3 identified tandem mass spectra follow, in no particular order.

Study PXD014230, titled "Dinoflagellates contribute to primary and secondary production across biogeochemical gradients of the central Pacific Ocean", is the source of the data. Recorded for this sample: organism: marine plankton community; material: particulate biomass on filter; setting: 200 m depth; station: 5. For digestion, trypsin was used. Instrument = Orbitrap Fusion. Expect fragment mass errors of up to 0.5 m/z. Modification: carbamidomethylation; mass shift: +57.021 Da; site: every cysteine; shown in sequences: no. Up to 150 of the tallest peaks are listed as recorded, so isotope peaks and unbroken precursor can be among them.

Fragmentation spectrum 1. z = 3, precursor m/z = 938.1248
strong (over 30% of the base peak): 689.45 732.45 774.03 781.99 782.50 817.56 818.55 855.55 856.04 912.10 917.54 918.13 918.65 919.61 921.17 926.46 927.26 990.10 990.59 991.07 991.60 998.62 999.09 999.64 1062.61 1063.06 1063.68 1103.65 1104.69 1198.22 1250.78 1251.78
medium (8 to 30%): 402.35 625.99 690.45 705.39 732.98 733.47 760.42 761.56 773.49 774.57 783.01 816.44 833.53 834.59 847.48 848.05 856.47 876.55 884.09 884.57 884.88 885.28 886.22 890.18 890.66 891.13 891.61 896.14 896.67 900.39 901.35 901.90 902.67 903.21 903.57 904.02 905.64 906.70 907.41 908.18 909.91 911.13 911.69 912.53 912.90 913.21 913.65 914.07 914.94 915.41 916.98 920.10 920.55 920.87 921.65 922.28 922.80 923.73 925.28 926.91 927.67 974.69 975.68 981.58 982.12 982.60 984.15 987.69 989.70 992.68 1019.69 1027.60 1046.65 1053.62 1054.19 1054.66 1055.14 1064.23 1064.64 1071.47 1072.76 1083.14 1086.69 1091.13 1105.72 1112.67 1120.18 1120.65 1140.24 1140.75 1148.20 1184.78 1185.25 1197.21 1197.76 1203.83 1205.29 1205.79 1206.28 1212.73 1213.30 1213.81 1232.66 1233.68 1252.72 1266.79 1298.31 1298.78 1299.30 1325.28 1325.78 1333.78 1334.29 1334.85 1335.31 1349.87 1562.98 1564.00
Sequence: AGPYGQLFRPDNFVFGQTGAGNNWAK, 99%
Mods: none; Molecular formula: C129H182N36O36; Calculated monoisotopic mass: 2811.3517 Da; Measured neutral mass: 2811.353 Da
Peak assignments:
- y8, 817.56
- y12, 1250.78
- y9, 918.65
- y11, 1103.65
- b14++, 781.99
- b18++, 998.62
- y6, 689.45
- y18++, 990.10
- b20++, 1062.61
- y12 isotope, 1251.78
- y8 isotope, 818.55
- y11 isotope, 1104.69
- b15++, 855.55
- y9 isotope, 919.61
- y17++, 912.10
- b13++, 732.45
- b16++, 884.09
- y7, 760.42
- b8, 834.59
- y10, 1046.65
- b25++ or y24-H2O++, 1333.78
- b14, 1562.98
- b24++, 1298.31
- y6 isotope, 690.45
- y20++, 1120.18
- y13, 1349.87
- y7 isotope, 761.56
- b22++, 1148.20
- b23++, 1205.29
- b21++, 1091.13
- b14 isotope, 1564.00
- y22++, 1212.73

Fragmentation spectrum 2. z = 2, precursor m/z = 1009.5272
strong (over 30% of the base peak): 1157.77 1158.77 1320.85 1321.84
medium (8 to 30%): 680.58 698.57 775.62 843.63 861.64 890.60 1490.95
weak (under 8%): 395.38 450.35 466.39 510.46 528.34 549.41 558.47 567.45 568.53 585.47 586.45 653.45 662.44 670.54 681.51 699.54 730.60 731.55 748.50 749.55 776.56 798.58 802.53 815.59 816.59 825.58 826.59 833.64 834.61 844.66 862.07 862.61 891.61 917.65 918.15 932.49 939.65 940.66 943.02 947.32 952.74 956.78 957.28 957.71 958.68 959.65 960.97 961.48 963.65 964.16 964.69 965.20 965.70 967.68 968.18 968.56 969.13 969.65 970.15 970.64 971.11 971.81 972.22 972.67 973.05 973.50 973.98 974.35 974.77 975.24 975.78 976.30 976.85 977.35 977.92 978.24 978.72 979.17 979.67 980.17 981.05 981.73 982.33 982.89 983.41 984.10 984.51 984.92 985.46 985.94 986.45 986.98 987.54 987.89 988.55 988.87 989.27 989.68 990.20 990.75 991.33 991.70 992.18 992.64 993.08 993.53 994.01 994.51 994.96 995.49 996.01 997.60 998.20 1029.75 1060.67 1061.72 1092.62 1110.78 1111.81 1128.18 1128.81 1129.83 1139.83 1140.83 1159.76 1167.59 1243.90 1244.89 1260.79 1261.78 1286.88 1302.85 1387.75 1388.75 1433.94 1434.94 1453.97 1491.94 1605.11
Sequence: ALTELGIYPAVDPLDSTSR, 99%
Mods: none; Molecular formula: C89H144N22O31; Calculated monoisotopic mass: 2017.0368 Da; Measured neutral mass: 2017.040 Da
Peak assignments:
- y11, 1157.77
- y12, 1320.85
- y11 isotope, 1158.77
- y12 isotope, 1321.84
- b8-H2O, 843.63
- b8, 861.64
- y8, 890.60
- b7-H2O, 680.58
- y7, 775.62
- b7, 698.57
- y14, 1490.95
- y14 isotope, 1491.94
- b11, 1128.81
- y9, 989.68
- b6-H2O, 567.45
- y8 isotope, 891.61
- b11 isotope, 1129.83
- y13, 1433.94
- y13 isotope, 1434.94
- b6, 585.47
- a8, 833.64
- y7 isotope, 776.56
- y10, 1060.67
- b12, 1243.90
- b9, 958.68
- b7 isotope, 699.54
- b11-H2O, 1110.78
- b12 isotope, 1244.89
- b11-H2O isotope, 1111.81
- y10 isotope, 1061.72
- b9 isotope, 959.65
- b6-H2O isotope, 568.53
- b6 isotope, 586.45

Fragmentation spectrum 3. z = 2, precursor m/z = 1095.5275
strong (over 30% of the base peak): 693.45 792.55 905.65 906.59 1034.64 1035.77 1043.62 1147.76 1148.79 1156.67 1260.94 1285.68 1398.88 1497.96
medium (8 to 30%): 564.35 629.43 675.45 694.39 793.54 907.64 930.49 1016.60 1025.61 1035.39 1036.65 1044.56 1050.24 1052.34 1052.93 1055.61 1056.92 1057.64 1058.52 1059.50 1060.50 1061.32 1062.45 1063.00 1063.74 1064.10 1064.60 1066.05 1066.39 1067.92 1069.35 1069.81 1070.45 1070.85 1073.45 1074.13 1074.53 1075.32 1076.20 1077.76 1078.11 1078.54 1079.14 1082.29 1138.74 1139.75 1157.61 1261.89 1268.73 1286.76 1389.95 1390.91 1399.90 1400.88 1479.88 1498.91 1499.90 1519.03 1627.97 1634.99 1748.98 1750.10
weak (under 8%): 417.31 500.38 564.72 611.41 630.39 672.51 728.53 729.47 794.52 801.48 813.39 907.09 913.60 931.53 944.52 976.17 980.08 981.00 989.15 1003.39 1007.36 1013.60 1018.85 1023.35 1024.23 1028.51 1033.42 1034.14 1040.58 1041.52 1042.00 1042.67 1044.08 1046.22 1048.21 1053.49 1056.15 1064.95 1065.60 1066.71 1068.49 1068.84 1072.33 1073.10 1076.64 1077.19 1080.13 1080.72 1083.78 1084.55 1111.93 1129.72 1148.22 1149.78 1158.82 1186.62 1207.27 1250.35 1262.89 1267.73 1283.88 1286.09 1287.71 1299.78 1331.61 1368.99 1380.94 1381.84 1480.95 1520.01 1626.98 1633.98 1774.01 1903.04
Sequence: VDQVDDEELIELVEM[+15.9949]EIR, 99%
Mods: oxidation on M15; Molecular formula: C92H152N22O37S; Calculated monoisotopic mass: 2189.0409 Da; Measured neutral mass: 2189.040 Da
Peak assignments:
- y5, 693.45
- y8, 1034.64
- y6, 792.55
- y7, 905.65
- y9, 1147.76
- b11, 1285.68
- b13, 1497.96
- b10, 1156.67
- b12, 1398.88
- b9, 1043.62
- y10, 1260.94
- y7 isotope, 906.59
- b13 isotope, 1498.91
- y4, 564.35
- y11, 1389.95
- y5 isotope, 694.39
- b10 isotope, 1157.61
- b12 isotope, 1399.90
- y10 isotope, 1261.89
- b9-H2O, 1025.61
- y6 isotope, 793.54
- y11 isotope, 1390.91
- y12, 1519.03
- b13-H2O, 1479.88
- y14 isotope, 1750.10
- y14, 1748.98
- b8, 930.49
- b10-H2O, 1138.74
- b14 isotope, 1627.97
- y5-H2O, 675.45
- b11-NH3, 1268.73
- b14, 1626.98
- y3, 417.31
- b11-H2O, 1267.73
- b15, 1774.01
- y12 isotope, 1520.01
- b8-NH3, 913.60
- b7, 801.48
- y13, 1633.98
- b6, 672.51
- b8 isotope, 931.53
- b16, 1903.04
- y17++, 1046.22
- y9-H2O, 1129.72